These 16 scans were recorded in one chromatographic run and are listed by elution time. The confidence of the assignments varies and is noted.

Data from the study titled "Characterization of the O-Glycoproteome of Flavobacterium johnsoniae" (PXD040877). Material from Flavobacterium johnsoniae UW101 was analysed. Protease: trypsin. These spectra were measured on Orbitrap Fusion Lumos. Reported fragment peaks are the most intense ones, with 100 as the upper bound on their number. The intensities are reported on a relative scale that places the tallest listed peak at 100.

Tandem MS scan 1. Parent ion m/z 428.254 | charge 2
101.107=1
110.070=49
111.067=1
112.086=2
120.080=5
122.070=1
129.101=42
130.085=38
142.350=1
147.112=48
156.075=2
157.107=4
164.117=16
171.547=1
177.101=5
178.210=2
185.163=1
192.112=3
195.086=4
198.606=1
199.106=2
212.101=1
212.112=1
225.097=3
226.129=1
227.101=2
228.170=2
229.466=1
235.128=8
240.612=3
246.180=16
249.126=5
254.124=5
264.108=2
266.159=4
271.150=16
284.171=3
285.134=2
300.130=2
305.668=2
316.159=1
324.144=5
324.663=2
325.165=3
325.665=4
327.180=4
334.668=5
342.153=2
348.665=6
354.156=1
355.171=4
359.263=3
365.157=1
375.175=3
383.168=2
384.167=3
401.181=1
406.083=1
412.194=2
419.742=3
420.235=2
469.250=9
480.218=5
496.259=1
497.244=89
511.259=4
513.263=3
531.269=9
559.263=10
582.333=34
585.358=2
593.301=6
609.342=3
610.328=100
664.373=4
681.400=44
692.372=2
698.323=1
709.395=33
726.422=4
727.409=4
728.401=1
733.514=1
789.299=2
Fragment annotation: 610.328 = b5; 497.244 = b4; 147.112 = y1; 681.400 = a6; 129.101 = y1-H2O; 130.085 = y1-NH3; 582.333 = a5; 709.395 = b6; 271.150 = b2; 246.180 = y2; 469.250 = a4; 593.301 = b5-NH3; 249.126 = b4²⁺; 480.218 = b4-NH3; 254.124 = b2-NH3; 240.612 = b4-NH3²⁺; 359.263 = y3; 419.742 = precursor-NH3²⁺; 227.101 = int PE; 199.106 = int PE-CO; 692.372 = b6-NH3; 228.170 = y2-H2O; 585.358 = y5; 305.668 = b5²⁺; 112.086 = imm. R-NH3; 212.101 = int NP; 101.107 = imm. K
Candidate: RNPELVK
Confidence: high
Formula: C37H66N12O11
Bonds covered: 4 of 6
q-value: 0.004
From protein: Hydrogenase expression/formation protein HypD (Fjoh_3912, A5FCZ4)
Cleavage: one end was not made by the enzyme

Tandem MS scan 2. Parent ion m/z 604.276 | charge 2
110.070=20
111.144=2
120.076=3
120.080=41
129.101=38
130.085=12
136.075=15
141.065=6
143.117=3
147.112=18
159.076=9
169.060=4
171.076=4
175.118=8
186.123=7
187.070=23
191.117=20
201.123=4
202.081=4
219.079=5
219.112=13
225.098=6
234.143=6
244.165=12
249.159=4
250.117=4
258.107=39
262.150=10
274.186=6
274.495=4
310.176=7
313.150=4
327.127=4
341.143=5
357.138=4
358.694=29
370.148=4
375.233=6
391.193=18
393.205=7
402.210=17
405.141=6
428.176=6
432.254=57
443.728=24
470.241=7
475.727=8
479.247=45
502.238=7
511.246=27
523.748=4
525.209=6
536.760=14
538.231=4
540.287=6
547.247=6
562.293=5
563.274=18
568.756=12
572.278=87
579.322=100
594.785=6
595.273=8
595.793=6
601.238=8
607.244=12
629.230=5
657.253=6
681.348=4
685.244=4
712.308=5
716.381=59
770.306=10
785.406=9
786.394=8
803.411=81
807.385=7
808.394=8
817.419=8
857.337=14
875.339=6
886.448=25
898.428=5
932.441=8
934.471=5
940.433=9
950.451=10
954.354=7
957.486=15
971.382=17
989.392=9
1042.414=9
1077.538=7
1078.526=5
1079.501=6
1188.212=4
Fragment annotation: 579.322 = y5; 572.278 = precursor-CH4SO²⁺; 803.411 = y7; 716.381 = y6; 432.254 = y4; 479.247 = y9-CH4SO²⁺; 120.080 = imm. F; 258.107 = b3; 358.694 = y6²⁺; 511.246 = y9²⁺; 886.448 = y8-CH4SO; 443.728 = y8-CH4SO²⁺; 187.070 = b2; 110.070 = imm. H; 402.210 = y7²⁺; 957.486 = y9-CH4SO; 536.760 = y10-CH4SO²⁺; 568.756 = y10²⁺; 950.451 = y8; 159.076 = a2; 785.406 = y7-H2O; 475.727 = y8²⁺; 601.238 = a6; 932.441 = y8-H2O; 595.273 = precursor-H2O²⁺; 186.123 = y1-NH3; 393.205 = y7-H2O²⁺; 502.238 = y9-H2O²⁺; 405.141 = b4; 375.233 = y3; 274.186 = y2; 225.098 = int SH; 428.176 = b5-CH4SO; 629.230 = b6; 562.293 = y5-NH3; 219.079 = int AM[Oxidation]; 341.143 = b4-CH4SO; 169.060 = b2-H2O
Candidate: ADAM[Oxidation]SHFGTAR[Dimethyl]
Confidence: high
Formula: C50H78N16O17S
Bonds covered: 9 of 10
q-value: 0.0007
From protein: Phenylalanine--tRNA ligase beta subunit (pheT, A5FFM8)

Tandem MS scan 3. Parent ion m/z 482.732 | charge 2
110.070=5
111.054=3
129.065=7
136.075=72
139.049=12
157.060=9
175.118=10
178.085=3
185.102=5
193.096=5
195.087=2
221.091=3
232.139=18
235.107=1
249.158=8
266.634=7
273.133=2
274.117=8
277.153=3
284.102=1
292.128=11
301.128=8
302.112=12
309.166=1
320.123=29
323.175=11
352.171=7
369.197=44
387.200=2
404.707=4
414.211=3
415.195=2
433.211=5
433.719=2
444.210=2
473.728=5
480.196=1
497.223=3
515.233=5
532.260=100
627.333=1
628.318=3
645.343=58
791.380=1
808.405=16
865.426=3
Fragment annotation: 532.260 = y4; 136.075 = imm. Y; 645.343 = y5; 369.197 = y3; 320.123 = b3; 232.139 = y2; 808.405 = y6; 302.112 = b3-H2O; 139.049 = b2-H2O; 323.175 = y5²⁺; 292.128 = a3; 175.118 = y1; 157.060 = b2; 301.128 = int YH; 249.158 = int YL-CO; 266.634 = y4²⁺; 129.065 = a2; 352.171 = y3-NH3; 193.096 = int GY-CO; 515.233 = y4-NH3; 110.070 = imm. H; 473.728 = precursor-H2O²⁺; 404.707 = y6²⁺; 865.426 = y7; 628.318 = y5-NH3; 221.091 = int GY; 277.153 = int YL; 414.211 = int LYH; 415.195 = b4-H2O; 195.087 = int HG; 273.133 = int YH-CO; 791.380 = y6-NH3
Candidate: [Acetyl]-GGYLYHGR
Confidence: high
Formula: C44H61N13O12
Bonds covered: 7 of 7
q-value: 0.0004
From protein: Large ribosomal subunit protein uL18 (rplR, A5FN05)

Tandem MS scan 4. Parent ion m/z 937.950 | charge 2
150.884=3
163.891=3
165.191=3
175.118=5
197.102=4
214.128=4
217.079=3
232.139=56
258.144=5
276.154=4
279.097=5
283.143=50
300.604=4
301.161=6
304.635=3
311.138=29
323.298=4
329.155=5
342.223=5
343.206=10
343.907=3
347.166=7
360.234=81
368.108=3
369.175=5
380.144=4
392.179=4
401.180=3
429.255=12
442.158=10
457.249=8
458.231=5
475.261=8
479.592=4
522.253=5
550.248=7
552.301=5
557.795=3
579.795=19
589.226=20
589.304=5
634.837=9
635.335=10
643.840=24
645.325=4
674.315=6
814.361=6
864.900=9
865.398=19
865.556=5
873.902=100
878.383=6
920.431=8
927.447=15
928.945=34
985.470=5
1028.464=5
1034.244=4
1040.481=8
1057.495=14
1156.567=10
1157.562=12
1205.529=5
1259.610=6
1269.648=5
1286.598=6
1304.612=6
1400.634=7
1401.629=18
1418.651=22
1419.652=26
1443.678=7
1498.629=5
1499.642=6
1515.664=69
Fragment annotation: 360.234 = y3; 1515.664 = b12; 283.143 = a2; 928.945 = precursor-H2O²⁺; 311.138 = b2; 643.840 = y11²⁺; 589.226 = b4; 865.398 = b14²⁺+i; 1057.495 = y9-NH3; 1157.562 = b9; 1156.567 = y10-NH3; 442.158 = int YYD; 635.335 = y11-NH3²⁺; 343.206 = y3-NH3; 864.900 = b14²⁺; 634.837 = y11-H2O²⁺; 475.261 = y4; 457.249 = y4-H2O; 1400.634 = b11; 1499.642 = b12-NH3+i; 1286.598 = b10; 985.470 = y8-H2O; 342.223 = y3-H2O; 279.097 = int YD; 1498.629 = b12-NH3; 329.155 = int N[Deamidated]GR; 458.231 = y4-NH3; 1269.648 = y11-NH3; 589.304 = y5; 214.128 = int GR; 392.179 = int YDI
Candidate: FYYDIVAERENN[Deamidated]GRK
Confidence: very high
Formula: C83H123N23O27
Bonds covered: 7 of 14
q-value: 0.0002
From protein: oxoglutarate dehydrogenase (succinyl-transferring) (kgd, A5FKI2)

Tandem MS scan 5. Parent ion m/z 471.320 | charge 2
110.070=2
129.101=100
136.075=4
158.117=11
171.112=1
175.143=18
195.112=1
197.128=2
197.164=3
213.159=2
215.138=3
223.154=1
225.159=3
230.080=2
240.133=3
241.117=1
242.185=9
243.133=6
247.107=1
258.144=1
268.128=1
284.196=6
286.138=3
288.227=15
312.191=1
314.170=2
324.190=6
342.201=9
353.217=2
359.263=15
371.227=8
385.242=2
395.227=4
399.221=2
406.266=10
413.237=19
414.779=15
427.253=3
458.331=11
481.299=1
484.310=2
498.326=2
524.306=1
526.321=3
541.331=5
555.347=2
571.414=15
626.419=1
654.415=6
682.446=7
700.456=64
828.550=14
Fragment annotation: none
Candidate: not identified

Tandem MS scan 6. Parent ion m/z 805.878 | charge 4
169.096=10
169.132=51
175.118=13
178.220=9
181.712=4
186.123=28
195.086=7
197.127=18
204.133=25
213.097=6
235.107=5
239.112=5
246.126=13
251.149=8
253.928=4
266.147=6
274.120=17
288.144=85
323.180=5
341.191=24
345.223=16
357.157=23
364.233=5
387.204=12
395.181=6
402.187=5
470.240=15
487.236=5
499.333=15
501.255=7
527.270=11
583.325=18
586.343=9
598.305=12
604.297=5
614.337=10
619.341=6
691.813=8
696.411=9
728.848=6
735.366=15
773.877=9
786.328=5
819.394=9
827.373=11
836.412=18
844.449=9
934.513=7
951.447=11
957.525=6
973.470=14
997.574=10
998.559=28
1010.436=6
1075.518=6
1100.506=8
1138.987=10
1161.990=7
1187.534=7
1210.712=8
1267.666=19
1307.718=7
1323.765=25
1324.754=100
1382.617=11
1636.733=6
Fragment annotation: 186.123 = b2; 204.133 = y2; 341.191 = y3; 357.157 = int PVC[Carbamidomethyl]; 836.412 = y7; 583.325 = int PVC[Carbamidomethyl]IL; 470.240 = int PVC[Carbamidomethyl]I; 735.366 = y6; 973.470 = y8; 598.305 = y5; 387.204 = int C[Carbamidomethyl]IL; 527.270 = y4; 827.373 = y14²⁺; 1382.617 = y11; 169.096 = b2-NH3; 696.411 = int PVC[Carbamidomethyl]ILL; 691.813 = y11²⁺; 395.181 = int HAW; 266.147 = b3-NH3; 364.233 = b4-H2O; 487.236 = y8²⁺; 323.180 = y3-H2O
Candidate: GKPVC[Carbamidomethyl]ILLHTEM[Oxidation]GNGVDFMMHTHAWHGK as its M+1 isotope
Confidence: moderate
Other possibilities: GKPVC[Carbamidomethyl]ILLHTEM[Oxidation]GN[Deamidated]GVDFMMHTHAWHGK - very low
Deamidation and a 13C precursor both add about 1 Da.
From protein: Transketolase domain protein (Fjoh_0048, A5FNX7)

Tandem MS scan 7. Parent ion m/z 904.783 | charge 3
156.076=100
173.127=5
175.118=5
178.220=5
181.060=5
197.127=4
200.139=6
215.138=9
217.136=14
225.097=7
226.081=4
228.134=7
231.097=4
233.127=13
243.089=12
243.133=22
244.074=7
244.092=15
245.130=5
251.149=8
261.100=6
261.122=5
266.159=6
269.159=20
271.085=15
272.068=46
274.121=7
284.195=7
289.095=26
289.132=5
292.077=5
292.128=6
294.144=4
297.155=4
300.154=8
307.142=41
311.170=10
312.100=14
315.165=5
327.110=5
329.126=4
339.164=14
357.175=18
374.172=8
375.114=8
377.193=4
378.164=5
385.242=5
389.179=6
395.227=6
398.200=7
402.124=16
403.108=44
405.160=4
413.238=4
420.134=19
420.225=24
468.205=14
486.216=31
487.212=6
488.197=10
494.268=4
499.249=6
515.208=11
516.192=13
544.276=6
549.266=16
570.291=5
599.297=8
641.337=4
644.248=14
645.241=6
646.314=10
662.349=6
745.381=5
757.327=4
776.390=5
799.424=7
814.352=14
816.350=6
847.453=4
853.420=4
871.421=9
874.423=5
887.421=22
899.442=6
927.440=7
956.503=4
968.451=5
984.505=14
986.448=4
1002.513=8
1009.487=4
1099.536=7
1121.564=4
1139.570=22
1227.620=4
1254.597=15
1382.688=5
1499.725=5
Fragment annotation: 156.076 = y1; 272.068 = b2-NH3; 403.108 = b3-NH3; 289.095 = b2; 1139.570 = y9; 243.133 = int IE; 269.159 = y2; 420.134 = b3; 402.124 = b3-H2O; 271.085 = b2-H2O; 1254.597 = y10; 644.248 = b5-H2O; 814.352 = b7-H2O; 984.505 = y8-H2O; 217.136 = int MI-CO; 516.192 = b4-NH3; 515.208 = b4-H2O; 646.314 = y5; 215.138 = int IE-CO; 300.154 = int ELG; 374.172 = int MIE; 251.149 = y2-H2O; 1002.513 = y8; 228.134 = int LN; 927.440 = b8-H2O; 398.200 = y3; 284.195 = int LGI; 261.100 = a2; 266.159 = int HK; 499.249 = y4; 200.139 = int AK; 645.241 = b5-NH3; 292.077 = int C[Carbamidomethyl]M; 245.130 = int MI; 570.291 = y9²⁺; 745.381 = y6; 315.165 = int LNS; 378.164 = int FTE; 874.423 = y7; 1382.688 = y11; 413.238 = int IELG; 1121.564 = y9-H2O; 297.155 = int LNS-H2O; 494.268 = int HKEV; 231.097 = int TE; 405.160 = int C[Carbamidomethyl]MI; 757.327 = b6-H2O
Candidate: QC[Carbamidomethyl]MIELGILNSAKN[Deamidated]HKEVFTEIH
Confidence: very high
Formula: C118H190N32O37S2
Bonds covered: 13 of 22
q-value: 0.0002
From protein: Cystathionine gamma-synthase (Fjoh_2131, A5FI08)

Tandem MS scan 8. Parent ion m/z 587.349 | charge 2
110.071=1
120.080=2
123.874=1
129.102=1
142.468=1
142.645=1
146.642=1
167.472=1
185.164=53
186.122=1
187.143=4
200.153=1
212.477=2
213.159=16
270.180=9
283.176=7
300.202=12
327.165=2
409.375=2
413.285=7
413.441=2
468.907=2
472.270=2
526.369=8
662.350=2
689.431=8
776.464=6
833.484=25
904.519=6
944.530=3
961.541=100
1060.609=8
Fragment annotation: 961.541 = y9; 185.164 = a2; 833.484 = y7; 213.159 = b2; 300.202 = y2; 270.180 = b3; 526.369 = y4; 1060.609 = y10; 689.431 = y5; 413.285 = y3; 283.176 = y2-NH3; 904.519 = y8; 776.464 = y6; 472.270 = y9-H2O²⁺; 186.122 = y1-NH3
Candidate: LVGAGSYLLPR[Dimethyl]
Confidence: high
Formula: C55H92N14O14
Bonds covered: 9 of 10
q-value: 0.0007
From protein: GldM (gldM, A5FIT0)

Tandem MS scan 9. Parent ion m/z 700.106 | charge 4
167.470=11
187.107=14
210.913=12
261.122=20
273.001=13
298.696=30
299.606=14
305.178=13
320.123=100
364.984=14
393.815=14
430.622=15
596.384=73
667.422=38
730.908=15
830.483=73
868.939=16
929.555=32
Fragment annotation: 320.123 = b3; 596.384 = y5; 830.483 = y7; 667.422 = y6; 929.555 = y8; 298.696 = y5²⁺; 261.122 = int PY
Candidate: FGDVPYTDKFLAQADAEVYAPAK[Dimethyl]PR
Confidence: very low
Other possibilities: FGDVPYTDKFLAQADAEVYAPAKPR[Dimethyl] - very low
Positional isomers that this scan does not fully resolve.

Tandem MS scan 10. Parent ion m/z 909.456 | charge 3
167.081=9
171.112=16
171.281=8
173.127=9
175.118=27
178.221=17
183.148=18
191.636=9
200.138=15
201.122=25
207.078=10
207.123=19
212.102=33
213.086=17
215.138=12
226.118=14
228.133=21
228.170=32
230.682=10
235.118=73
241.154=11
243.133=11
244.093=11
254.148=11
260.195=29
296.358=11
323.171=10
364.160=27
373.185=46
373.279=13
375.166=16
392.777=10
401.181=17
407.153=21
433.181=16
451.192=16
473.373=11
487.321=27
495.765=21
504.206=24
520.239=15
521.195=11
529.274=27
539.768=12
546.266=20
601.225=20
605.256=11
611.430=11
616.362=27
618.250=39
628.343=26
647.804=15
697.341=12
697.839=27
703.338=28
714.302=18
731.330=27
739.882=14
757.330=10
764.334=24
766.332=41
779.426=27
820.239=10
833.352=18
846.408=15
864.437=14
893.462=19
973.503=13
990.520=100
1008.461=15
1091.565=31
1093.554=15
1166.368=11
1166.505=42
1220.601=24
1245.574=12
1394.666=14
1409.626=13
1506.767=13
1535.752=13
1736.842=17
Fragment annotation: 990.520 = y8; 373.185 = int KFD[Dehydrated]; 618.250 = int PNYEN; 228.170 = b2; 1091.565 = y9; 260.195 = y2; 487.321 = y4; 364.160 = int PHE; 616.362 = y5; 731.330 = int PNYENI; 779.426 = y6; 529.274 = b5; 628.343 = b6; 504.206 = int PNYE; 1220.601 = y10; 407.153 = int NYE; 495.765 = y8²⁺; 893.462 = y7; 1736.842 = b16; 401.181 = int FD[Dehydrated]GV; 375.166 = int PNY; 451.192 = int PHES; 520.239 = int YENI; 373.279 = y3; 1535.752 = y13; 697.341 = b13²⁺; 539.768 = b10²⁺; 254.148 = int GVP; 521.195 = int NYEN
Candidate: VKFD[Dehydrated]GVPHESISDLETPNYENILK
Confidence: high
Formula: C123H188N30O40
Bonds covered: 15 of 23
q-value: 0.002
From protein: starch synthase (Fjoh_0824, A5FLQ9)

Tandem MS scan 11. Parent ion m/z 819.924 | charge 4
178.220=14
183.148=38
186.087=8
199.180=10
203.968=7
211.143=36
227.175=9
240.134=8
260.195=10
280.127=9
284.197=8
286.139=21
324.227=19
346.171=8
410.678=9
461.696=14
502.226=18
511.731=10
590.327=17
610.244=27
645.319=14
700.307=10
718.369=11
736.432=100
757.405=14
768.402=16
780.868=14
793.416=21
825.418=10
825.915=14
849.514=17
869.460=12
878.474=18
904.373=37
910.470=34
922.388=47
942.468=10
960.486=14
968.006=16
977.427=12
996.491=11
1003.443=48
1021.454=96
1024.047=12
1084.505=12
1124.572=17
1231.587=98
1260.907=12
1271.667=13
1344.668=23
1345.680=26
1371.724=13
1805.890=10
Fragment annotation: none
Candidate: no peptide assigned

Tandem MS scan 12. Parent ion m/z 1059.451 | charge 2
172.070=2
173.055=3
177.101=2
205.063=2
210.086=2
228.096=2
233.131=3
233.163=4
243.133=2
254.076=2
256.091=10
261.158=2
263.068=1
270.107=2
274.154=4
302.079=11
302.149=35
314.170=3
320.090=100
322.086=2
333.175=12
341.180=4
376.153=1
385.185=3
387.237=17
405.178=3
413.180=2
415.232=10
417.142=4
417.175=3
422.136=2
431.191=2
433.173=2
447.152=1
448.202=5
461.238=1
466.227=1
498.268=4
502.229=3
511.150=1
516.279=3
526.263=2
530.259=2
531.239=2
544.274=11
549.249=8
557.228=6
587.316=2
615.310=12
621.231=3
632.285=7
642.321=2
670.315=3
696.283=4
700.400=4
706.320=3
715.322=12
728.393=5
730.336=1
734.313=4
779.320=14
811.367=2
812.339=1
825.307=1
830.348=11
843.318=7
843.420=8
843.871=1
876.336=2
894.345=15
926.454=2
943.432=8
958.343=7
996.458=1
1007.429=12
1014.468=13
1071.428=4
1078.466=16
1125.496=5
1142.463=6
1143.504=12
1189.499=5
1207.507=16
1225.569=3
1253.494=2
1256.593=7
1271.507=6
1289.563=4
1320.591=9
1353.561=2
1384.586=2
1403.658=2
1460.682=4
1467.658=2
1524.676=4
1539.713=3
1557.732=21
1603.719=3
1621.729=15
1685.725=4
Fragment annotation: 320.090 = b3; 302.149 = int PGF; 333.175 = y3; 615.310 = int PGFIEA; 302.079 = b3-H2O; 544.274 = int PGFIE; 415.232 = int IPGF; 256.091 = b3-CH4SO; 549.249 = y5; 958.343 = y8; 843.318 = y7; 1142.463 = y10; 1271.507 = y11; 448.202 = y4; 1685.725 = y15; 734.313 = b7; 1071.428 = y9; 670.315 = b7-CH4SO; 405.178 = a4; 173.055 = b2; 706.320 = a7; 314.170 = int IEA; 1384.586 = y12; 1253.494 = y11-H2O; 433.173 = b4; 531.239 = y5-H2O; 431.191 = int ALDM; 461.238 = int FIEA; 825.307 = y7-H2O; 466.227 = b5-CH4SO; 511.150 = int DMM[Dioxidation]T
Candidate: DGM[Oxidation]IPGFIEALDMM[Dioxidation]TDGEK
Confidence: low
Other possibilities: DGM[Oxidation]IPGFIEALDM[Dioxidation]MTDGEK - low
Positional isomers that this scan does not fully resolve.
From protein: peptidylprolyl isomerase (Fjoh_2367, A5FHB9)

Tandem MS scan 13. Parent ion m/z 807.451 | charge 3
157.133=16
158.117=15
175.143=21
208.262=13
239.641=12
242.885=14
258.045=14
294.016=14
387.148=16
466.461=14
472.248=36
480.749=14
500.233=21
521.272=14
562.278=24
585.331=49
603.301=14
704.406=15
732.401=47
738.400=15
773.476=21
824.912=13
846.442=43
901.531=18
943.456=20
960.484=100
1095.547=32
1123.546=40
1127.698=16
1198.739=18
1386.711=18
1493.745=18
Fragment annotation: 960.484 = b8; 585.331 = b5; 732.401 = b6; 846.442 = b7; 1123.546 = b9; 472.248 = b4; 1095.547 = a9; 562.278 = b9²⁺; 500.233 = int LQEE; 773.476 = y6; 175.143 = y1; 943.456 = b8-NH3; 901.531 = y7; 1198.739 = y10; 1127.698 = y9; 157.133 = y1-H2O; 387.148 = int QEE; 158.117 = y1-NH3; 704.406 = a6; 480.749 = b8²⁺; 603.301 = b10-NH3²⁺
Candidate: RSIDIFNNYVALLQEELKVK[Dimethyl]
Confidence: high
Other possibilities: RSIDIFNNYVALLQEELK[Dimethyl]VK - very low
Positional isomers that this scan does not fully resolve.
Formula: C111H182N28O32
Bonds covered: 11 of 19
From protein: Peptidyl-prolyl cis-trans isomerase (Fjoh_3911, A5FCZ3)

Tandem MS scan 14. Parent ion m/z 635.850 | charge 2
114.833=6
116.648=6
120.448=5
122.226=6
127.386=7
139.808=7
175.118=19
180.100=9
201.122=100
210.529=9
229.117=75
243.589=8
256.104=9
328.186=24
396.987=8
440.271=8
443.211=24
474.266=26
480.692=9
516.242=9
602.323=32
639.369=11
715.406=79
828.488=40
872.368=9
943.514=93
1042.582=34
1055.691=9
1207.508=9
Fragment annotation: 201.122 = a2; 943.514 = y8; 715.406 = y6; 229.117 = b2; 828.488 = y7; 1042.582 = y9; 602.323 = y5; 474.266 = y4; 443.211 = b4; 328.186 = b3; 175.118 = y1
Candidate: DLVDILQGE[Methyl]VR
Confidence: high
Formula: C55H95N15O19
Bonds covered: 7 of 10
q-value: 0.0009
From protein: Ribosome-binding factor A (rbfA, A5FL10)

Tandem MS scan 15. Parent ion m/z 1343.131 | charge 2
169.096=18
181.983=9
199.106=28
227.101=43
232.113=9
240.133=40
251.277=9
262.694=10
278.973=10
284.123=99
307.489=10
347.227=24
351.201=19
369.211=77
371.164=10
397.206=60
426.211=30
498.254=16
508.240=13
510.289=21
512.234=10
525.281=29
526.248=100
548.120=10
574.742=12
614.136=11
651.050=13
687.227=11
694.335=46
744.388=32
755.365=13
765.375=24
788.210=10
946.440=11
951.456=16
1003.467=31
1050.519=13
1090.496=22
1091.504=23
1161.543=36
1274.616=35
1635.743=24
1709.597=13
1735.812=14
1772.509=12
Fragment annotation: 526.248 = b5; 284.123 = b3; 369.211 = a4; 397.206 = b4; 694.335 = b7; 227.101 = b2; 240.133 = int PAA; 1161.543 = y11; 1274.616 = y12; 744.388 = y6; 1003.467 = y9; 426.211 = int PAAW; 525.281 = int PAAWV; 199.106 = a2; 347.227 = y3; 765.375 = b8; 1635.743 = y15; 1091.504 = y10+i; 1090.496 = y10; 510.289 = y4; 169.096 = int PA; 498.254 = a5; 951.456 = b9; 508.240 = b5-H2O; 1050.519 = b10; 946.440 = y8
Candidate: [Delta:H(2)C(2)]-AEGLEPAAWVTEMLASGSDSFYTVK
Confidence: high
Bonds covered: 16 of 24
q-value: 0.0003
From protein: 3-hydroxyacyl-CoA dehydrogenase, NAD-binding (Fjoh_4753, A5FAL7)

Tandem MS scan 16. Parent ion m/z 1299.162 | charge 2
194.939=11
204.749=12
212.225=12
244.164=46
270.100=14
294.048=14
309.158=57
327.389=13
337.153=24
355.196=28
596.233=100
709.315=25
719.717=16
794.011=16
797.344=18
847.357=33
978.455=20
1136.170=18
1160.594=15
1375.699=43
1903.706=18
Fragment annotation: 596.233 = b5; 309.158 = a2; 244.164 = y2; 1375.699 = y13; 355.196 = y3-H2O; 709.315 = b6; 337.153 = b2; 978.455 = b9-H2O
Candidate: [Delta:H(2)C(2)]-YFSGDISSILISQLTNSTASLEPK
Confidence: low